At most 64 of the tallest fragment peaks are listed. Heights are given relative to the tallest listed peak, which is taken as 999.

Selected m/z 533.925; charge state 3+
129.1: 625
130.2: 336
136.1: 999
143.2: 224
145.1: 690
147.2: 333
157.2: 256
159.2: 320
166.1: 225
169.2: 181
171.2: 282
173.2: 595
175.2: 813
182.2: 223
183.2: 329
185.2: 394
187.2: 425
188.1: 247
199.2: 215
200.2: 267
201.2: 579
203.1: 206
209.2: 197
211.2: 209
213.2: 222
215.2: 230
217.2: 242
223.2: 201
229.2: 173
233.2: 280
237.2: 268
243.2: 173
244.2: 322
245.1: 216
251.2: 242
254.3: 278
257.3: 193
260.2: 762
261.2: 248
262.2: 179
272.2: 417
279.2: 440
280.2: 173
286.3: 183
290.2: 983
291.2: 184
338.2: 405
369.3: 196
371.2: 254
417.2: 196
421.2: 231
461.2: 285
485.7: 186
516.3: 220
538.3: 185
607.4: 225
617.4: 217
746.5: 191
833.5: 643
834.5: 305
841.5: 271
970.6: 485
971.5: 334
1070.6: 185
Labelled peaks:
175.2 → y1 +R
290.2 → y2 +D
203.1 → y3^2+ +D
617.4 → y5 +VL
746.5 → y6 +E
833.5 → y7 +S
417.2 → y7^2+
970.6 → y8 +H
485.7 → y8^2+
145.1 → b2 +SG
260.2 → b3 +D
157.2 → y1-H2O
834.5 → y7 isotope
971.5 → y8 isotope
Peptide matches:
1. SGDASIVHSEVLDDR [0.99]
Modifications: none; Molecular formula: C65H106N20O27; Theoretical neutral mass: 1598.7536 Da; Intensity explained: 30%; Backbone bonds with an ion: 9 of 14; Taxon: Apis mellifera; Observed mass: 1598.753 Da; Order taken from the database: S1-G2, A4-V7, V11-L12

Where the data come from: Species: Apis mellifera. Sample details: material: hemocytes; extract: cell-surface tryptic shaving peptides. The protease here was trypsin. Mass spectrometer: Orbitrap Exploris 240. Fragmentation method: HCD. Fragment masses are of low resolution, good to about 0.5 m/z.